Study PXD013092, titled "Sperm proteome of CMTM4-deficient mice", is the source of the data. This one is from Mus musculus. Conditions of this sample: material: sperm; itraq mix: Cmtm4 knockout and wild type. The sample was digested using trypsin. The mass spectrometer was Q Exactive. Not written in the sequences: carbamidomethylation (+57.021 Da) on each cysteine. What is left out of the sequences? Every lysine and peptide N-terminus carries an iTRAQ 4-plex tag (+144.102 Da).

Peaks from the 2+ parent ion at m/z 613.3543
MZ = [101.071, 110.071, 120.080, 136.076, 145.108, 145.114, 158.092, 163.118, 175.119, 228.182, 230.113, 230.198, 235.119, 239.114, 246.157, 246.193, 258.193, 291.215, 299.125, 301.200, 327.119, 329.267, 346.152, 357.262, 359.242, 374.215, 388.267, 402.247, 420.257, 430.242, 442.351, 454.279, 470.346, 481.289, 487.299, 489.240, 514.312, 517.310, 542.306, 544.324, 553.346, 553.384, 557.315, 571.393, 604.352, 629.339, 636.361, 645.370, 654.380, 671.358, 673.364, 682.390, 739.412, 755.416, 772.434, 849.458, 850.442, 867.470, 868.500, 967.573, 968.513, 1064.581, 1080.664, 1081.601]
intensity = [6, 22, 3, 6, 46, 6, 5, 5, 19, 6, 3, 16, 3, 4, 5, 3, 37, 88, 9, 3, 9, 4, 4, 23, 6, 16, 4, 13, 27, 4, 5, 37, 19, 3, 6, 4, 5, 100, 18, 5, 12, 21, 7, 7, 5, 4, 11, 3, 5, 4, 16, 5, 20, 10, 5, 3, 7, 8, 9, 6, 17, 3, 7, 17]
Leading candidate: LTQGEVYK - secure
Monoisotopic mass: 1224.6958 Da
Error: -1.4 ppm
Protein match: Fatty acid synthase (Fasn, P19096)
Protein positions: 986-993
Species: Mus musculus
Peak labels: [(291.215, "y(1)"), (454.279, "y(2)"), (553.346, "y(3)"), (682.390, "y(4)"), (739.412, "y(5)"), (867.470, "y(6)"), (968.513, "y(7)"), (258.193, "b(1)"), (359.242, "b(2)"), (487.299, "b(3)"), (544.324, "b(4)"), (673.364, "b(5)"), (772.434, "b(6)"), (849.458, "y(6)-H2O"), (850.442, "y(6)-NH3"), (230.198, "a(1)"), (645.370, "a(5)"), (604.352, "precursor-H2O++"), (101.071, "immonium Q"), (136.076, "immonium Y"), (145.108, "cleaved tag")]